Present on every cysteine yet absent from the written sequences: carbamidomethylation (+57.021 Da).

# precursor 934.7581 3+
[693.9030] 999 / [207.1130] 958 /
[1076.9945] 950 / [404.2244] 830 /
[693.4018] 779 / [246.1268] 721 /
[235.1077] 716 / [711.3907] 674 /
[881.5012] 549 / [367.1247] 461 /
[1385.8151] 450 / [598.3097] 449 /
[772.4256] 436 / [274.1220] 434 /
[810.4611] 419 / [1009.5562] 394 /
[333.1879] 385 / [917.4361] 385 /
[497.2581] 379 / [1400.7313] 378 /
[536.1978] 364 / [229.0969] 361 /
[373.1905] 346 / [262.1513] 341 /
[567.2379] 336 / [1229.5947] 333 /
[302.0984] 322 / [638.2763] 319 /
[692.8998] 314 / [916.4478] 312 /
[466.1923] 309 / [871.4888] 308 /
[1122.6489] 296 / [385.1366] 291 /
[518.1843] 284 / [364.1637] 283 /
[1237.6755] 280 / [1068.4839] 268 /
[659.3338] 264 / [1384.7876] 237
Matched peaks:
207.1130	a2
235.1077	b2
302.0984	ADD internal
497.2581	y4
518.1843	b5-H2O
536.1978	b5
598.3097	y5
711.3907	y6
810.4611	y7
881.5012	y8
1009.5562	y9
1068.4839	y19-NH3(2+)
1076.9945	y19(2+)
1122.6489	y10
1237.6755	y11
1400.7313	y12
Proposed peptides:
1. SFADDIGSNNCGYYDLQAVLTHQGR with an M+1 precursor	0.90
Mods: only the fixed ones
Calculated monoisotopic mass: 2800.2511 Da
Bond coverage: 12 of 24
Source protein: Ubiquitin carboxyl-terminal hydrolase 14 (USP14, P54578)
Location: 405-429
Protein's organism: Homo sapiens
Order taken from the database: S1-F2, A3-D5, G7-Y13, H22-R25

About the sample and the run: organism=Homo sapiens. Sample details: run type: fraction series; strain: Hep3B; material: cells; health: hepatocellular carcinoma; method: Q Exactive, data-dependent LC-MS/MS; fraction: fraction 9. The experiment used HCD for fragmentation.